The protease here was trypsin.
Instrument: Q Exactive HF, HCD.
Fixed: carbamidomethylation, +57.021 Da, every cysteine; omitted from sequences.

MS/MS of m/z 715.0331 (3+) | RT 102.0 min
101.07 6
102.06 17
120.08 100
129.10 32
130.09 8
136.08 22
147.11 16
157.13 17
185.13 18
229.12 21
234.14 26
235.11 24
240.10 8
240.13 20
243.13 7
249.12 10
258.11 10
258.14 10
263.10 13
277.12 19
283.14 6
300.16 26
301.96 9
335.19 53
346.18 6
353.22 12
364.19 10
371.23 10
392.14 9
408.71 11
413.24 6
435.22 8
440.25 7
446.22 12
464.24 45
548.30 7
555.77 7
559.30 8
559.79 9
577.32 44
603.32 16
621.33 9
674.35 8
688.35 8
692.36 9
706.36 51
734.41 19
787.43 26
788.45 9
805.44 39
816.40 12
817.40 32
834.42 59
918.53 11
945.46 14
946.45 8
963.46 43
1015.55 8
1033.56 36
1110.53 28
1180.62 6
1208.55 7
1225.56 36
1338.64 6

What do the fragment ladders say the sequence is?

The precursor is at m/z 715.0331, its charge is 3+, and its neutral mass is 2142.077 Da.

With water plus a proton (19.018) as the starting point, the y ladder from the C-terminus reads:
y1 147.11: +128.09 = K
y2 234.14: +87.03 = S
y3 335.19: +101.05 = T
y4 464.24: +129.05 = E
y5 577.32: +113.08 = L/I
y6 706.36: +129.04 = E
y7 834.42: +128.06 = Q
y8 963.46: +129.04 = E
y9 1110.53: +147.07 = F
y10 1225.56: +115.03 = D
y11 1338.64: +113.08 = L/I
From: last y ion; to: whole peptide (MH+); difference: 804.44 = residues not identified by this step

b series | from N-terminus | start H+ (1.007):
b? 371.23: +370.22 = residues not identified by this step
b? 621.33: +250.10 = possibly S + Y
b? 734.41: +113.08 = L/I
b? 805.44: +71.03 = A
b? 918.53: +113.09 = L/I
b? 1033.56: +115.03 = D
b? 1180.62: +147.06 = F

That gives <370.22><250.10>LALDFEQELETSK; these steps do not settle the rest. Mass does not tell L from I, so L stands for either.

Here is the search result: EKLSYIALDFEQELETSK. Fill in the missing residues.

Gap 370.22 -> EKL (370.222)
Gap 250.10 -> SY (250.095)
The peptide's calculated mass is 2142.073 Da.

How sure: high, 99%
Fragment ions: imm Q (101.07), a1 (102.06), imm F (120.08), y1-H2O (129.10), y1-NH3 (130.09), imm Y (136.08), y1 (147.11), internal IA-CO (157.13), internal IA (185.13), internal LD (229.12), y2 (234.14), internal DF-CO (235.11), b2-H2O (240.13), internal EL (243.13), internal FE-CO (249.12), internal DF (263.10), internal FE (277.12), internal ALD (300.16), y3 (335.19), internal LSY-H2O (346.18), b3-H2O (353.22), internal LSY (364.19), b3 (371.23), internal DFE (392.14), y7-H2O++ (408.71), internal IALD (413.24), internal SYIA (435.22), b4-H2O (440.25), y4-H2O (446.22), y4 (464.24), y9++ (555.77), y5 (577.32), b5-H2O (603.32), b5 (621.33), y6-H2O (688.35), y6 (706.36), b6 (734.41), b7-H2O (787.43), b7 (805.44), y7-H2O (816.40), y7-NH3 (817.40), y7 (834.42), b8 (918.53), y8-H2O (945.46), y8 (963.46), b9-H2O (1015.55), b9 (1033.56), y9 (1110.53), b10 (1180.62), y10 (1225.56), y11 (1338.64)